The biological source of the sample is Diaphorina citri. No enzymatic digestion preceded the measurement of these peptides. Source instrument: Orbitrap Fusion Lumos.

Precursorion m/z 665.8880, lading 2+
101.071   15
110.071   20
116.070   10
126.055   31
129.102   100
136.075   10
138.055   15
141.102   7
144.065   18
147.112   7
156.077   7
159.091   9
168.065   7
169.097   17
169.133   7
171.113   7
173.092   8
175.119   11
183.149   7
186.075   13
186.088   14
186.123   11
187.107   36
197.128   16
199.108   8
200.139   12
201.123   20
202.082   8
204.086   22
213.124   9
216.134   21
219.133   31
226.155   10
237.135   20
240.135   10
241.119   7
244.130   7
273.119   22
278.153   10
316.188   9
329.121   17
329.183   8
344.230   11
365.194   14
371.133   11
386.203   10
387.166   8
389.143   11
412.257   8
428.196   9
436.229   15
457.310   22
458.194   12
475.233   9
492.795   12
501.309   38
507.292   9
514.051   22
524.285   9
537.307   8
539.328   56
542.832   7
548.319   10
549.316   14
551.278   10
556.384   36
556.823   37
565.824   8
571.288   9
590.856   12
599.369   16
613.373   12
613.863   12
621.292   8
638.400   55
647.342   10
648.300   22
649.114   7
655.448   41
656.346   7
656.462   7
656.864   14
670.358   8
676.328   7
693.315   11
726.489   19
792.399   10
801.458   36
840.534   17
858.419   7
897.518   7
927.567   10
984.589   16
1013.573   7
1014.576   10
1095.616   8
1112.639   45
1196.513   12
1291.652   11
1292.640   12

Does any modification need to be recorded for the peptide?
Nope.

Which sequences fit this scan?
* SKKIVVANSGQLS, high, 99%

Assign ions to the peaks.
101.07 -> immonium Q; 199.11 -> b2-NH3; 201.12 -> y2-H2O; 216.13 -> b2; 219.13 -> y2; 273.12 -> ANS internal; 329.18 -> y3-H2O; 344.23 -> b3; 386.20 -> y4-H2O; 387.17 -> NSGQ internal; 412.26 -> b8-NH3(2+); 457.31 -> b4; 492.80 -> b10(2+); 548.32 -> b11-NH3(2+); 549.32 -> y11-H2O(2+); 556.38 -> b5; 556.82 -> b11(2+); 613.37 -> b12(2+); 613.86 -> y12-NH3(2+); 655.45 -> b6; 676.33 -> y7; 726.49 -> b7; 840.53 -> b8; 927.57 -> b9; 984.59 -> b10; 1095.62 -> b11-NH3; 1112.64 -> b11

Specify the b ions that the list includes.
b2, b3, b4, b5, b6, b7, b8, b9, b10, b11 and b12.

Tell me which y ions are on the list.
y2 and y7.

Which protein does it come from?
Peptidyl-prolyl cis-trans isomerase (LOC108252712, A0A1S4EES3), residues 137 to 149 (other genes whose proteins hold it: 2).

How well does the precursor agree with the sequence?
The theoretical m/z is 665.8881, which gives an error of -0.1 ppm.